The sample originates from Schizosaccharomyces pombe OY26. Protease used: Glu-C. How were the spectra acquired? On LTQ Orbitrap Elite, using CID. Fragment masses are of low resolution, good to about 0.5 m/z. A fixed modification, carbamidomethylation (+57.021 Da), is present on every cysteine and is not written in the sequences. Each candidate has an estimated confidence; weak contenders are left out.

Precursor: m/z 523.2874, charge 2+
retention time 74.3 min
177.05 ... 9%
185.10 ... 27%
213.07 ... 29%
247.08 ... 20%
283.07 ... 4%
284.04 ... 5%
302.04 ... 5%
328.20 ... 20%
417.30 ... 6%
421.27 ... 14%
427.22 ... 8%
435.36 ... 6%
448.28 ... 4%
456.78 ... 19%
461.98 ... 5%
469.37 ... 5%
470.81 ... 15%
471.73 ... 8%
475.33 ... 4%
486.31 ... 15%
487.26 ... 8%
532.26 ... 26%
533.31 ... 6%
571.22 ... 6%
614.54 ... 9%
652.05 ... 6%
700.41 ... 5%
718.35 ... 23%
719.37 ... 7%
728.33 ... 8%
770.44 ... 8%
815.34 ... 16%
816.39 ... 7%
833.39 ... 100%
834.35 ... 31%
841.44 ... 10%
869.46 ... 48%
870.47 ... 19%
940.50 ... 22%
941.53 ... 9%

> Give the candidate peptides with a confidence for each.
LVDWGKAVAS, 0.99

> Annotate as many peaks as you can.
177.05 = y2, 185.10 = a2, 213.07 = b2, 328.20 = b3, 417.30 = y8(2+), 435.36 = b8(2+), 470.81 = b9(2+), 475.33 = y5, 486.31 = a4, 532.26 = y6, 533.31 = y6 iso1, 571.22 = b5, 700.41 = y7-H2O, 718.35 = y7, 719.37 = y7 iso1, 770.44 = b7, 815.34 = y8-H2O, 833.39 = y8, 834.35 = y8 iso1, 841.44 = a8, 869.46 = b8, 870.47 = b8 iso1, 940.50 = b9, 941.53 = b9 iso1

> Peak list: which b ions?
b2, b3, b5, b7, b8 and b9.